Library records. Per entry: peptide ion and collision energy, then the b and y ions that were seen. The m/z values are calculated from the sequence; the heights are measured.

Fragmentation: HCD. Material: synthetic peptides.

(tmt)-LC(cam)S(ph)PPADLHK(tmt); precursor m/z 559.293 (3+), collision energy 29
257.1710 42 y2^2+
313.7130 39 y3^2+
343.2543 6 b1
371.2265 7 y4^2+
376.2757 41 y1
455.2714 9 y6^2+
503.2849 8 b2
503.7978 100 y7^2+
513.3347 33 y2
626.4187 7 y3
650.8016 3 b9^2+
670.2833 2 b3
741.4457 5 y4
812.4828 3 y5
909.5355 2 y6
935.4259 2 b6
1050.4529 7 b7
1163.5370 3 b8

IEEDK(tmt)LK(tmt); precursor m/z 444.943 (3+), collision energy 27
243.1339 18 b2
372.1765 1 b3
376.2757 15 y1
422.7343 6 b5^2+
423.8125 12 y3^2+
481.3260 17 y4^2+
489.3598 8 y2
545.8472 100 y5^2+
610.3685 56 y6^2+

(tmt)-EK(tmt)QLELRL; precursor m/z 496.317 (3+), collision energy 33
132.1019 3 y1
288.2030 15 y2
358.7390 6 b2^2+
401.2871 41 y3
422.7683 11 b3^2+
479.3103 20 b4^2+
530.3297 8 y4
543.8316 100 b5^2+
564.8687 6 y7^2+
600.3737 11 b6^2+
771.4723 1 y6

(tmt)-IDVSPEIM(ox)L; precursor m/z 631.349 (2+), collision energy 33
132.1019 1 y1
279.1373 43 y2
343.2543 4 b1
392.2214 8 y3
458.2812 10 b2
557.3496 14 b3
618.3167 5 y5
644.3817 56 b4
741.4344 2 b5
870.4770 100 b6
983.5611 35 b7
1130.5964 1 b8

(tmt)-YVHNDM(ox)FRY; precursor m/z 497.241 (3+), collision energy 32
182.0812 5 y1
315.1841 27 b3^2+
338.1823 3 y2
372.2055 15 b4^2+
393.2336 34 b1
429.7190 24 b5^2+
485.2507 10 y3
492.3019 100 b2
499.7111 3 y7^2+
503.2367 4 b6^2+
629.3608 16 b3
632.2861 7 y4
747.3130 10 y5
861.3560 15 y6

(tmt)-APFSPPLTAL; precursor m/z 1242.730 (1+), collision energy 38
203.1390 2 y2
301.2073 100 b1
304.1867 3 y3
398.2601 16 b2
514.3235 11 y5
545.3285 36 b3
611.3763 68 y6
632.3605 49 b4
729.4133 2 b5
939.5501 3 b7
1040.5978 2 b8